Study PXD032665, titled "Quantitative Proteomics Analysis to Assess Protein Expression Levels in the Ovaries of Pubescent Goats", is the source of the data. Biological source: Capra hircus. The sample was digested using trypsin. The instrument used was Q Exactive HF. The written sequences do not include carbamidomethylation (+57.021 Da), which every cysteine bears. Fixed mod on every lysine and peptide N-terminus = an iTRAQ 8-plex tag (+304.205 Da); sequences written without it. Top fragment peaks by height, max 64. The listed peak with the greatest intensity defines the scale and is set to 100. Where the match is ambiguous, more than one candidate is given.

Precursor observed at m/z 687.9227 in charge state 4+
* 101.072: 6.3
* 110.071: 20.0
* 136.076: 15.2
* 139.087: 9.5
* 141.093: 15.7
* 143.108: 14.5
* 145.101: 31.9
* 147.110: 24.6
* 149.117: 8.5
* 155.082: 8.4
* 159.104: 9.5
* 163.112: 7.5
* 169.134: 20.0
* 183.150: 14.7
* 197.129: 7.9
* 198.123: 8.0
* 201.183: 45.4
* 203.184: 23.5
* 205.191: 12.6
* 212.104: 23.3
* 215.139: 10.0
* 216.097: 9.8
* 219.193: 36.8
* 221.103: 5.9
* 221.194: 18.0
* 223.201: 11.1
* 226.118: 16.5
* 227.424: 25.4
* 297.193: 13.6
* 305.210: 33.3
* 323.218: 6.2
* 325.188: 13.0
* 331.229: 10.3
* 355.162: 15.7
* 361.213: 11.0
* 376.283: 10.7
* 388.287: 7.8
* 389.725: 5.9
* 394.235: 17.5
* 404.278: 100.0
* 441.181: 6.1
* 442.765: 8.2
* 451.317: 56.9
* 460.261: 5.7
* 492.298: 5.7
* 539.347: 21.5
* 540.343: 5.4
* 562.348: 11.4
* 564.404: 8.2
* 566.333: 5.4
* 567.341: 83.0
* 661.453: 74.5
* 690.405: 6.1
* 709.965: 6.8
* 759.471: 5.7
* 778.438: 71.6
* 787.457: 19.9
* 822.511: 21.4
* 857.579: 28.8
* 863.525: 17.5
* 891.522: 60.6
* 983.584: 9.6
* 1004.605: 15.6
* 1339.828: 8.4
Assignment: VYPGGLLTPQEKPVPLK
Certainty: secure, 99%
Modifications: only the fixed ones
Cleavages seen: 11 of 16
From protein: von Willebrand factor A domain-containing protein 5A (VWA5A, A0A452FAR3)
Protein positions: 2-18
Precursor neutral mass: 2747.662 Da
Order taken from the database: P3-G5, P9-Q10, E11-K12, P13-V14
Labelled peaks:
101.072	Imm-Q
136.076	Imm-Y
155.082	internal PG
169.134	internal PV-CO
197.129	internal PV
198.123	internal PQ-CO
212.104	internal PGG
215.139	internal LT
226.118	internal PQ
305.210	cleaved tag
325.188	internal PGGL
331.229	y3++
355.162	internal PQE
376.283	a1
404.278	b1
451.317	y1
539.347	a2
562.348	internal EK
564.404	y2
567.341	b2
661.453	y3
690.405	internal QEK
709.965	y7++
778.438	b5
787.457	internal PQEK
822.511	y9++
857.579	y5
863.525	a6
891.522	b6
983.584	internal PQEKPV
1004.605	b7